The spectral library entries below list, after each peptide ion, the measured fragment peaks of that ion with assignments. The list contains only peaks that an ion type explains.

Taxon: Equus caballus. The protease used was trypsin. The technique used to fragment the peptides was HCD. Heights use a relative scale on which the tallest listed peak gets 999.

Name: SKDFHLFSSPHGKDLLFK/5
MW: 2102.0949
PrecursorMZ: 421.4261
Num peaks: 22
147.113 822 y1
199.108 128 b2-NH3
216.134 198 b2
276.171 201 y2-H2O
294.181 999 y2
301.151 88 int GKD
308.145 132 b5²⁺
331.161 240 b3
398.217 237 int FHL
400.161 510 int DFH
407.265 253 y3
479.281 242 y8²⁺
485.247 128 int HLFS
513.242 215 int DFHL
520.349 121 y4
527.800 301 y9²⁺
528.255 106 int KDFH
597.281 102 b5-H2O
614.838 233 y11²⁺
635.374 100 y5
728.371 110 b6
820.491 211 y7
How sure: confident

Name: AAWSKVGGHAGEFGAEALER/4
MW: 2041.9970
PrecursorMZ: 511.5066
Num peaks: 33
143.082 108 b2
157.134 116 int AL-CO
158.092 87 y1-NH3
159.092 963 imm(W)
173.092 84 int AE-CO
175.119 652 y1
185.129 60 int AL
201.087 98 int AE
209.127 58 y3²⁺
215.139 74 int LE-CO
216.134 111 int SK
243.134 73 int LE
274.119 61 int WS
286.152 77 y2-H2O
287.134 135 y2-NH3
304.162 500 y2
323.146 52 int GGHA
329.161 115 b3
400.219 51 y3-NH3
416.193 100 b4
417.246 659 y3
447.734 94 b9²⁺
483.249 44 b10²⁺
488.283 999 y4
576.284 264 b12²⁺
599.318 268 y5-H2O
617.326 485 y5
649.819 47 b13²⁺
650.318 55 b13²⁺ isotope
678.327 162 b14²⁺
688.365 70 y6
745.381 73 y7
894.464 72 b9
How sure: confident

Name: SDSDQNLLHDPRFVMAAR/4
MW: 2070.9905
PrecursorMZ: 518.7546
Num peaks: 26
158.092 43 y1-NH3
175.071 103 a2
175.119 172 y1
203.066 121 b2
243.108 22 int QN
244.093 34 int DQ
251.150 24 int LH
253.093 85 int HD
254.161 40 int PR
366.176 48 int LHD
417.226 22 y7-NH3²⁺
425.739 22 y7²⁺
445.169 24 int SDQN
448.231 27 y4
465.753 51 y8-NH3²⁺
474.265 999 y8²⁺
547.304 29 y5
600.307 25 y10²⁺
631.339 20 int PRFVM
656.853 39 y11²⁺
694.371 97 y6
702.373 42 int PRFVMA
713.395 28 y12²⁺
770.416 21 y13²⁺
833.444 27 y7-NH3
930.491 28 y8-NH3
How sure: confident

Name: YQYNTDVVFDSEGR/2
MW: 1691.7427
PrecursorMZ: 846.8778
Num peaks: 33
158.092 29 y1-NH3
175.119 148 y1
189.087 22 int TD-CO
198.087 30 int NT-H2O
215.115 37 y2-NH3
216.098 54 int NT
217.082 46 int TD
232.140 399 y2
250.118 22 int YN-CO
264.134 163 a2
274.120 38 b2-H2O
275.103 324 b2-NH3
278.114 107 int YN
292.129 999 b2
331.125 54 int NTD
361.185 31 y3
379.161 33 int YNT
431.188 29 y4-NH3
448.215 814 y4
455.196 44 b3
494.189 39 int YNTD
563.240 224 y5
693.289 38 y6-NH3
710.310 557 y6
809.380 542 y7
908.449 578 y8
1023.477 403 y9
1124.519 370 y10
1220.563 47 y11-H2O
1221.542 116 y11-NH3
1238.568 440 y11
1384.608 174 y12-NH3
1401.628 732 y12
How sure: confident

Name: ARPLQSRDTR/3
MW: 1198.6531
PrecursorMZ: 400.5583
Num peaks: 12
158.093 132 y1-NH3
175.119 339 y1
211.119 611 b2-NH3
228.146 210 b2
259.141 57 y2-NH3
276.167 999 y2
391.193 52 y3
410.287 56 a4
438.285 73 b4
462.756 262 b8²⁺
486.763 249 y8²⁺
617.300 163 y5-NH3
How sure: confident